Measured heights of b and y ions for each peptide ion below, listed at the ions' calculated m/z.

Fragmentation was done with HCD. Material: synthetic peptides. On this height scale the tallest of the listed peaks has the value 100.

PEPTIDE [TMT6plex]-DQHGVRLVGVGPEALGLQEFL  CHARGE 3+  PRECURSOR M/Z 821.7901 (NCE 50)
132.102	16	y1
279.170	17	y2
305.661	7	b3^2
334.172	23	b4^2
345.197	83	b1
383.706	7	b5^2
461.756	31	b6^2
473.256	35	b2
518.298	11	b7^2
567.833	14	b8^2
596.343	57	b9^2
610.315	21	b3
645.878	33	b10^2
667.336	16	b4
674.388	100	b11^2
722.915	13	b12^2
766.405	13	b5
787.436	80	b13^2
822.955	15	b14^2
849.483	2	y16^2
879.497	4	b15^2
908.007	3	b16^2
922.506	3	b6
964.549	4	b17^2
1035.590	3	b7
1134.658	2	b8
1191.680	4	b9
1290.748	2	b10
1347.769	5	b11
1573.865	2	b13

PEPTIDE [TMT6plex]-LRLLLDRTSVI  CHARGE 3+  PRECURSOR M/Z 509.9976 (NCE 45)
132.102	31	y1
231.170	11	y2
250.181	61	b2^2
306.723	7	b3^2
343.254	24	b1
363.265	11	b4^2
419.807	16	b5^2
477.321	100	b6^2
499.355	7	b2
575.351	39	y5
690.378	33	y6
725.523	7	b4
803.462	31	y7
916.546	22	y8
953.635	10	b6
1029.630	8	y9

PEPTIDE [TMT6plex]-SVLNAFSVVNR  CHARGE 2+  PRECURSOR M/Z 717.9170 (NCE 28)
175.119	99	y1
289.162	29	y2
317.202	83	b1
416.271	100	b2
487.299	15	y4
529.355	66	b3
574.331	21	y5
643.398	46	b4
721.399	34	y6
792.436	30	y7
861.503	27	b6
906.479	56	y8
948.535	45	b7
1019.563	63	y9
1047.604	30	b8
1118.632	40	y10
1146.672	30	b9
1260.715	39	b10

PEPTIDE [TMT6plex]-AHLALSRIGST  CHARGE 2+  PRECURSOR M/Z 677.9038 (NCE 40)
120.066	7	y1
207.098	8	y2
301.207	95	b1
368.239	24	b5^2
377.203	5	y4
411.755	12	b6^2
438.266	100	b2
489.806	27	b7^2
527.804	7	y10^2
533.304	9	y5
546.348	3	b8^2
551.350	50	b3
574.859	6	b9^2
618.375	15	b10^2
620.336	16	y6
622.387	64	b4
733.420	17	y7
735.471	24	b5
804.457	65	y8
822.503	11	b6
917.541	55	y9
1054.600	46	y10

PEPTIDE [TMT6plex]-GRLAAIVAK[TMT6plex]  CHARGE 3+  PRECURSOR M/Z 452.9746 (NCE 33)
222.150	12	b2^2
273.694	3	y3^2
278.692	4	b3^2
314.211	5	b4^2
349.729	21	b5^2
376.276	35	y1
401.273	2	y6^2
406.271	27	b6^2
443.293	3	b2
447.313	100	y2
455.805	33	b7^2
491.324	14	b8^2
546.381	64	y3
556.377	3	b3
659.465	13	y4
698.451	8	b5
730.502	6	y5
801.540	3	y6
811.535	9	b6
910.604	5	b7
914.624	4	y7
981.641	3	b8

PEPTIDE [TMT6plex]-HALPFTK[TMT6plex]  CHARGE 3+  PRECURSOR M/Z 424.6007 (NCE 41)
184.118	13	b1^2
219.637	4	b2^2
367.229	100	b1
376.276	38	y1
438.266	98	b2
477.323	67	y2
551.350	27	b3
624.392	37	y3
721.445	12	y4

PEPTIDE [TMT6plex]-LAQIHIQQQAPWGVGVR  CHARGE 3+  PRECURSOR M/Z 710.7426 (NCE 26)
175.119	10	y1
274.187	1	y2
331.209	7	y3
343.254	4	b1
385.719	6	y7^2
396.750	100	b5^2
414.291	3	b2
430.277	2	y4
453.292	25	b6^2
487.299	8	y5
517.321	41	b7^2
542.350	35	b3
581.351	29	b8^2
645.380	34	b9^2
655.434	67	b4
673.378	6	y6
680.899	22	b10^2
738.397	4	y13^2
770.431	67	y7
792.493	33	b5
822.465	2	b12^2
841.468	34	y8
850.975	4	b13^2
905.577	11	b6
929.020	2	b15^2
969.526	27	y9
978.555	2	b16^2
1033.636	3	b7
1097.585	32	y10
1161.694	2	b8
1225.644	44	y11
1289.753	1	b9
1338.728	16	y12
1360.790	3	b10
1475.787	2	y13

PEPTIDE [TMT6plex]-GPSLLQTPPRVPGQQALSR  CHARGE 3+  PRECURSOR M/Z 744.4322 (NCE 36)
175.119	100	y1
262.151	6	y2
287.192	41	b1
471.276	18	b3
574.331	6	y5
584.361	71	b4
638.882	24	b10^2
653.373	53	y12^2
697.445	53	b5
702.389	24	y6
703.897	12	y13^2
759.411	18	y7
767.926	18	y14^2
824.468	24	y15^2
825.503	47	b6
829.483	24	b14^2
856.464	71	y8
881.010	18	y16^2
893.512	29	b15^2
926.551	47	b7
929.031	47	b16^2
955.532	47	y9
973.053	41	y18^2
985.573	18	b17^2
1029.089	65	b18^2

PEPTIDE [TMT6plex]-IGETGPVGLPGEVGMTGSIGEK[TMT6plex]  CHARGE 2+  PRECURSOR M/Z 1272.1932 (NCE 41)
343.254	53	b1
376.276	81	y1
400.276	38	b2
505.318	19	y2
529.318	100	b3
562.340	93	y3
630.366	54	b4
675.424	31	y4
687.387	85	b5
762.456	17	y5
784.440	19	b6
819.477	30	y6
883.509	46	b7
920.525	27	y7
940.530	92	b8
1051.566	7	y8
1053.614	39	b9
1108.587	24	y9
1207.655	12	y10
1336.698	6	y11
1393.719	3	y12
1490.772	16	y13

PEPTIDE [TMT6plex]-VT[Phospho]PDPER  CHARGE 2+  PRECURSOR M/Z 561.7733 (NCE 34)
175.119	15	y1
329.239	5	b1
401.214	100	y3
510.253	9	b2
613.294	22	y5
722.332	19	b4

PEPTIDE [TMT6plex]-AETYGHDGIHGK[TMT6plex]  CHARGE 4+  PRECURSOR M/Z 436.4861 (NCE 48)
285.682	26	y3^2
301.207	64	b1
376.276	18	y1
428.248	1	y6^2
430.250	86	b2
433.297	100	y2
444.724	4	b6^2
502.238	9	b7^2
530.748	2	b8^2
531.298	35	b3
570.356	21	y3
683.440	1	y4
694.361	9	b4
740.462	2	y5
751.382	27	b5
855.489	2	y6

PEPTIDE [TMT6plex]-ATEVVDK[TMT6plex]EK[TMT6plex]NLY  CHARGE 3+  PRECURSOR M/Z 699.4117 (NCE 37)
301.207	34	b1
402.255	19	b2
531.298	51	b3
601.363	54	b7^2
626.887	97	y6^2
630.366	50	b4
665.885	20	b8^2
684.400	19	y7^2
729.434	27	b5
733.935	11	y8^2
766.466	40	y4
783.469	12	y9^2
844.461	100	b6
847.990	9	y10^2
895.509	18	y5
898.514	33	y11^2
901.535	7	b10^2
1252.767	6	y6
1330.762	5	b8
1367.793	10	y7
1466.862	9	y8

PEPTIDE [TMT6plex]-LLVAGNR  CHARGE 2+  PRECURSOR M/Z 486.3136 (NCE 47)
175.119	100	y1
289.162	6	y2
343.254	82	b1
346.183	12	y3
417.220	11	y4
456.338	81	b2
516.289	16	y5
555.407	42	b3
626.444	14	b4
629.373	17	y6
683.465	6	b5

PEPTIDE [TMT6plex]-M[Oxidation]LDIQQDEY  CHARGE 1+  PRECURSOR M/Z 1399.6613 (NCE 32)
182.081	1	y1
377.206	31	b1
490.290	15	b2
554.209	4	y4
605.317	100	b3
682.268	3	y5
718.401	36	b4
846.459	29	b5
974.518	10	b6
1089.545	19	b7
1218.587	9	b8